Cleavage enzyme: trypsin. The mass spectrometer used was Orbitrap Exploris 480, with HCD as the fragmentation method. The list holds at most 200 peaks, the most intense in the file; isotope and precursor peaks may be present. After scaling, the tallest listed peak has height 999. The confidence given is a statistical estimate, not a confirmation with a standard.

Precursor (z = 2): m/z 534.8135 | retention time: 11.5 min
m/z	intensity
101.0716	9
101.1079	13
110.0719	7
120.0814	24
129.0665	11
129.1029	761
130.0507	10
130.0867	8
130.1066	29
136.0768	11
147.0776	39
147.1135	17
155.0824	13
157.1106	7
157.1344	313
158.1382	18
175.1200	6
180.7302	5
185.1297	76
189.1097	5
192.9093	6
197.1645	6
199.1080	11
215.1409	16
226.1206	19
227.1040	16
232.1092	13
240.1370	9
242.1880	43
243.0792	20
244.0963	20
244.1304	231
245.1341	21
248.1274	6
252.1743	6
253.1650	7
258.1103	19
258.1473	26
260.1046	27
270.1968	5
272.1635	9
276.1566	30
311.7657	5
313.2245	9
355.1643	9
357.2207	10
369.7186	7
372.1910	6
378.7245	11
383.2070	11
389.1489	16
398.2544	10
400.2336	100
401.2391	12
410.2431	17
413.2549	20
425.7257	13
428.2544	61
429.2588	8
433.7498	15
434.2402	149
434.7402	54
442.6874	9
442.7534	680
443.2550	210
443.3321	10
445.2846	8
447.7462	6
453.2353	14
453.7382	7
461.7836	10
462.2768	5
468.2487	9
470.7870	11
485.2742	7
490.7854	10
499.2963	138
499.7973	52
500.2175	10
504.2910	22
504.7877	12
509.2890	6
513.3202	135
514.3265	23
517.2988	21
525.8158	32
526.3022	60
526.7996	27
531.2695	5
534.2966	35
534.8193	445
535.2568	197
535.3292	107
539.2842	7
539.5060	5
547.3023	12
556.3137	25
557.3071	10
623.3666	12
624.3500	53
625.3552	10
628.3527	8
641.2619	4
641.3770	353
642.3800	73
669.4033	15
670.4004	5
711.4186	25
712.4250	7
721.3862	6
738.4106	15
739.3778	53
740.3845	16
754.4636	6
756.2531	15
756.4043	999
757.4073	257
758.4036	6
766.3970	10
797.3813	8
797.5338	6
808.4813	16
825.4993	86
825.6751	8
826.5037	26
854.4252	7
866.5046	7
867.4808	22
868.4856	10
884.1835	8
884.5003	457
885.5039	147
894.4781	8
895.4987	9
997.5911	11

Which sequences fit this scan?
ALKDQLRPQ - very high

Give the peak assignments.
y_1 = 147.0776; y_2 = 244.1304; y_3 = 400.2336; y_4 = 513.3202; y_5 = 641.3770; y_6 = 756.4043; y_7 = 884.5003; y_7^2+ = 442.7534; y_8 = 997.5911; y_8^2+ = 499.2963; b_2 = 185.1297; b_3 = 313.2245; b_4 = 428.2544; b_5 = 556.3137; b_6 = 669.4033; b_7 = 825.4993; b_7^2+ = 413.2549; b_8^2+ = 461.7836; y_1-18 = 129.0665; y_1-17 = 130.0507; y_2-18 = 226.1206; y_2-17 = 227.1040; y_3-17 = 383.2070; y_5-17 = 624.3500; y_6-17 = 739.3778; y_7-17 = 867.4808; y_7-18^2+ = 433.7498; y_7-17^2+ = 434.2402; y_8-17^2+ = 490.7854; b_4-18 = 410.2431; b_5-17 = 539.2842; b_7-17 = 808.4813; a_2 = 157.1344; precursor-18^2+ = 525.8158; precursor-17^2+ = 526.3022; precursor^2+ = 534.8193; internal-LK = 242.1880; internal-DQ = 244.0963; internal-LR = 270.1968; internal-KDQ = 372.1910; internal-QLR = 398.2544; internal-LKDQ = 485.2742; immonium Q = 101.0716; immonium K = 101.1079; a_2 13C = 158.1382; y_2 13C = 245.1341; y_3 13C = 401.2391; b_4 13C = 429.2588; y_7-17^2+ 13C = 434.7402; y_7^2+ 13C = 443.2550; y_8^2+ 13C = 499.7973; y_4 13C = 514.3265; precursor-17^2+ 13C = 526.7996; y_5-17 13C = 625.3552; y_5 13C = 642.3800; b_6 13C = 670.4004; y_6-17 13C = 740.3845; y_6 13C = 757.4073; b_7 13C = 826.5037; y_7-17 13C = 868.4856; y_7 13C = 885.5039